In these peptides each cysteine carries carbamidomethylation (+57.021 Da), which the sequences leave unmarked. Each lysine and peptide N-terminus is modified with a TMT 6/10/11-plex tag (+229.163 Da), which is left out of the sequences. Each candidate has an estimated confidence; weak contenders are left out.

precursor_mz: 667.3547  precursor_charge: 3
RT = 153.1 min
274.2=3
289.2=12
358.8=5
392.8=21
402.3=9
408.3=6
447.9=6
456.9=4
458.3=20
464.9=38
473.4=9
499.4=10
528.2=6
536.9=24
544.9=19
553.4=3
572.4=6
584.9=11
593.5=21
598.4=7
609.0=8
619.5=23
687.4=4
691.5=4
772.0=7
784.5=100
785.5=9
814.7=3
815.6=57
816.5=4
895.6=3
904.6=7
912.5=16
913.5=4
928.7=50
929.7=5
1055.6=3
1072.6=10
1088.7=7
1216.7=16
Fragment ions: y7 at 784.5; b5 at 815.6; b6 at 928.7; b6++ at 464.9; y9++ at 536.9; b3 at 619.5; y7++ at 392.8; y10++ at 593.5; y4 at 458.3; b7++ at 544.9; b8 at 1216.7; y8 at 912.5; y9 at 1072.6; y7 M+1 at 785.5; b8++ at 609.0; b14-H2O++ at 904.6; b7 at 1088.7; b11++ at 772.0; y5 at 572.4; b5++ at 408.3; y8-H2O++ at 447.9; b4++ at 358.8; b6 M+1 at 929.7; y8++ at 456.9; b5 M+1 at 816.5; y6 at 687.4; y12++ at 691.5; y2 at 274.2; y8-NH3 at 895.6; y9-NH3 at 1055.6
Likeliest peptide: ELFPVLCQPDNPSVR
How sure: 99%
PTMs: only the fixed ones
Error: +1.1 ppm
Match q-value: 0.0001
Organism: Homo sapiens

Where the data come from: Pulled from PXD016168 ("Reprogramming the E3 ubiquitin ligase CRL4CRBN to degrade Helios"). The sample is from Homo sapiens. Recorded for this sample: run type: fraction series; strain: Jurkat; material: cells; health: T-cell acute lymphoblastic leukemia cell line; time: 4 hours; tmt channels: vehicle (DMSO) x3, ALV1 1 µM, ALV2 1 µM; fraction: 17. The peptides come from proteins digested with trypsin. Data were collected with CID fragmentation on Orbitrap Fusion Lumos. The fragment scans are low resolution (about ±0.5 m/z).